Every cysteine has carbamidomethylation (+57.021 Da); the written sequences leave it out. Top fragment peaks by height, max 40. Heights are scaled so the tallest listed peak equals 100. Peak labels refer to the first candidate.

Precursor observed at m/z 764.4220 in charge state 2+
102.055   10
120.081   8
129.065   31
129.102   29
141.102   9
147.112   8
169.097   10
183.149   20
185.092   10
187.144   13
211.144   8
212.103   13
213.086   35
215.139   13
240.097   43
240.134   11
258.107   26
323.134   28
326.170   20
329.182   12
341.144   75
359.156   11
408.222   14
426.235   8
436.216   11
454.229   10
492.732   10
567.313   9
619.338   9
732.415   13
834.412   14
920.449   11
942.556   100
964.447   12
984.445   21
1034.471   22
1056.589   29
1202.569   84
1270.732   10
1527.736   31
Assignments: {"y1 +K": 147.112, "y5": 619.338, "y6 +I": 732.415, "y8 +PI": 942.556, "y9 +N": 1056.589, "y11 +TL": 1270.732, "b2 +EQ": 258.107, "b3 +T": 359.156, "y1-H2O": 129.102, "b2-H2O": 240.097, "b3-H2O": 341.144, "b4-H2O": 454.229, "a1": 102.055, "TLN internal": 329.182, "TLNP internal": 426.235, "PIIQD internal": 567.313}
Sequence: EQTLNPIIQDTKK
Posterior probability: 99%
Competing matches: none
PTMs: none | Calculated mass: 1526.8304 Da | Precursor error: -0.6 ppm | Intensity explained: 47% | Bond coverage: 7 of 12 | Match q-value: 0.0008 | Source protein: Inorganic pyrophosphatase (DASC09_063420, A0AAV5QVN7) | Residues: 63-75 | Residues whose order the peaks leave open: E1-Q2, P6-I7, Q9-K12

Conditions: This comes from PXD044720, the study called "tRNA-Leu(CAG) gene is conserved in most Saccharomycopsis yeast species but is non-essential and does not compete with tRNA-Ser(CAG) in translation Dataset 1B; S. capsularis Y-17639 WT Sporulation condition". The sample originates from Saccharomycopsis capsularis. Conditions of this sample: strain: Y-17639; genotype: wild type; material: cells; medium: YM agar; time: 24 days; condition: sporulation. The digestion used trypsin. Analysis was carried out on Q Exactive. Note that fragments of known charge are reported as if singly charged.